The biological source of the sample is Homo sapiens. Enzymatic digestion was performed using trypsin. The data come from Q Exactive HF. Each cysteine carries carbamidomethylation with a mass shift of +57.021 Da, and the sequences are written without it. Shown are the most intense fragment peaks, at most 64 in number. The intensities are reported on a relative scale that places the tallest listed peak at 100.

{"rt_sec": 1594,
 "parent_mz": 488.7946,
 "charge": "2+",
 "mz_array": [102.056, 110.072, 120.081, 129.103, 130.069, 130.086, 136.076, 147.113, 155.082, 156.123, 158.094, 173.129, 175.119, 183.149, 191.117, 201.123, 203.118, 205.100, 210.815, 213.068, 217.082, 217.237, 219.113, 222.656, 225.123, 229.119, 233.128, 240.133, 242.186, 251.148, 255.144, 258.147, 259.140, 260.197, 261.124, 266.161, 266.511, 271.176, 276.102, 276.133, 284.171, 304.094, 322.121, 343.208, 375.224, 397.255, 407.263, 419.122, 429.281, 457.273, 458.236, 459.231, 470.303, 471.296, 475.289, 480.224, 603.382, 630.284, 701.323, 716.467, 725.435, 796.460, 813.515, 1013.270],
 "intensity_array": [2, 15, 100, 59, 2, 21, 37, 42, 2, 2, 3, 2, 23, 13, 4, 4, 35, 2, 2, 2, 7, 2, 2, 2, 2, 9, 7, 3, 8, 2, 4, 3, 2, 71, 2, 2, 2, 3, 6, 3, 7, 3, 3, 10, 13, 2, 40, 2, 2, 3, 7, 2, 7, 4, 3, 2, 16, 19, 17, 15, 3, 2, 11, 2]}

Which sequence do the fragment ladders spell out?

The precursor at m/z 488.7946, charge 2+, has a neutral mass of 975.575 Da.

y series | from C-terminus | start H2O + H+ (19.018):
y1 147.113: +128.095 = K
y2 260.197: +113.084 = L/I
y4 475.289: +215.092 = a gap that may be N + T, or Q + S (this step gives no order)
y5 603.382: +128.093 = K
y6 716.467: +113.085 = L/I
y7 813.515: +97.048 = P
End of the y ladder to MH+: 163.07 = Y

Putting the steps together: YPLK<215.092>LK. This is not a full sequence. Any L could be I.

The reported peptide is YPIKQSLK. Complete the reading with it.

215.092 = QS (calculated 215.091)
Calculated mass 975.575 Da; observed 975.575 Da.

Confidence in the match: 99%
Peak assignments: y1 147.113, y2 260.197, y4 475.289, y5 603.382, y6 716.467, y7 813.515, y7(2+) 407.263, b2 261.124, y1-H2O 129.103, y1-NH3 130.086, y2-H2O 242.186, y4-H2O 457.273, a2 233.128, Y immonium 136.076